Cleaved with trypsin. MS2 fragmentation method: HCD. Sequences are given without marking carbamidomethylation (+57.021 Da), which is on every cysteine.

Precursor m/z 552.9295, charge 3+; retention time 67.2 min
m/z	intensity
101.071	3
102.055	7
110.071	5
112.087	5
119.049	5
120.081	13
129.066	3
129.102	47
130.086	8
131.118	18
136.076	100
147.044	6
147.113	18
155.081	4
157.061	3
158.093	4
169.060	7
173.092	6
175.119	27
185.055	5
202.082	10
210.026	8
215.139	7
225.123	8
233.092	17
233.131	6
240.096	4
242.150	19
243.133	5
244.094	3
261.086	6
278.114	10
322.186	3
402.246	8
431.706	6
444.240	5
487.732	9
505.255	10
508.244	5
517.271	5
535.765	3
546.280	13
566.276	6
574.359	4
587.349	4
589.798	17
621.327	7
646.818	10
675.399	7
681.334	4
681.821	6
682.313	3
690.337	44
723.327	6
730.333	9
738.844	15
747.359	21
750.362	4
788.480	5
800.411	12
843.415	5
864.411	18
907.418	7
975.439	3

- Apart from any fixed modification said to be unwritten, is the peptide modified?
  Nope.

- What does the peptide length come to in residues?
  It contains 14 residues.

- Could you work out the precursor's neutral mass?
  Neutral mass: 1655.767 Da; formula: (m/z − 1.00728) × 3.

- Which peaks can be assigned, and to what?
  - 112.09: R-NH3 immonium
- 120.08: F immonium
- 136.08: Y immonium
- 158.09: y1-NH3
- 175.12: y1
- 202.08: int(NS)
- 261.09: b2-NH3
- 278.11: b2
- 402.25: y3
- 444.24: y7(2+)
- 517.27: y4
- 546.28: y9(2+)
- 589.80: y10(2+)
- 646.82: y11(2+)
- 681.33: y12-H2O(2+)
- 681.82: y12-NH3(2+)
- 690.34: y12(2+)
- 738.84: y13-NH3(2+)
- 747.36: y13(2+)

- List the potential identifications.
  1) YNSNSGFVRDDNIR | firm